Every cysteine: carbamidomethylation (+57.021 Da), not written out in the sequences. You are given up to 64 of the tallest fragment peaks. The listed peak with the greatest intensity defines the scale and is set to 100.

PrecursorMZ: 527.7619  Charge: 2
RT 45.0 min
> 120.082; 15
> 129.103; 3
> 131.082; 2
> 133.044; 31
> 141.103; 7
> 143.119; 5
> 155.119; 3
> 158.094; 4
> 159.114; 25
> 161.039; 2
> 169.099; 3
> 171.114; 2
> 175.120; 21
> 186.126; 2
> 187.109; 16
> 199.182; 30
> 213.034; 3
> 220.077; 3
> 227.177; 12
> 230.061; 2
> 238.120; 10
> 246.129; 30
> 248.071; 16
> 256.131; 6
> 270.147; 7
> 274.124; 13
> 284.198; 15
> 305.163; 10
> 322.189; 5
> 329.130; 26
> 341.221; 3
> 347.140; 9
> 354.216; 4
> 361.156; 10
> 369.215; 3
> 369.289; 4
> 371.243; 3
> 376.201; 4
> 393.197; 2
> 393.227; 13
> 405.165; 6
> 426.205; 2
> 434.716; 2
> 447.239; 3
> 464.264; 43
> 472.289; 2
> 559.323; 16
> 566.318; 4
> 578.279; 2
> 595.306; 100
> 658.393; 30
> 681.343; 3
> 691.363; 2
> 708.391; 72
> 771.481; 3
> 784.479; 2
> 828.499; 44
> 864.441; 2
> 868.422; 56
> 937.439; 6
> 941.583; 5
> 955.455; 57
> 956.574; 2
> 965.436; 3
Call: VSCLMAAFR, confident
Mods: only the fixed ones | Elemental formula: C45H75N13O12S2 | Monoisotopic mass: 1053.5100 Da | Precursor mass error: -0.7 ppm | Intensity explained: 72% | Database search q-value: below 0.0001 | From protein: Ankyrin repeat domain-containing protein 17 isoform X1 (LOC113496677, A0A7E5VUF2)
Matched peaks: 595.306 is y5+; 708.391 is y6+; 955.455 is y8+; 868.422 is y7+; 464.264 is y4+; 133.044 is immonium C(cam); 246.129 is internal CL-CO; 329.130 is b3-H2O+; 159.114 is a2+; 175.120 is y1+; 248.071 is internal SC; 187.109 is b2+; 120.082 is immonium F; 393.227 is y3+; 274.124 is internal CL; 305.163 is y2-NH3+; 361.156 is internal SCL; 347.140 is b3+; 937.439 is y8-H2O+; 405.165 is internal CLM; 322.189 is y2+; 158.094 is y1-NH3+; 376.201 is y3-NH3+; 169.099 is b2-H2O+; 220.077 is internal SC-CO; 447.239 is y4-NH3+; 426.205 is y7-NH3++; 434.716 is y7++; 578.279 is y5-NH3+; 230.061 is internal SC-H2O; 691.363 is y6-NH3+

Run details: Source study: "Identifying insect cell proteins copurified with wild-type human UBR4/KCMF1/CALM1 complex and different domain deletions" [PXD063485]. Origin (species): Trichoplusia ni. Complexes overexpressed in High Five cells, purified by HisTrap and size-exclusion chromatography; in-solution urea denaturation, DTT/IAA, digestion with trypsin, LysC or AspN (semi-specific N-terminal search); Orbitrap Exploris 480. Conditions of this sample: strain: High Five cells; material: purified recombinant human UBR4/KCMF1/CALM1 complex with copurified insect proteins; extract: HisTrap affinity and size-exclusion purification. Protein cleavage by trypsin. The fragmentation method was HCD, and the measurements were made on Orbitrap Exploris 480.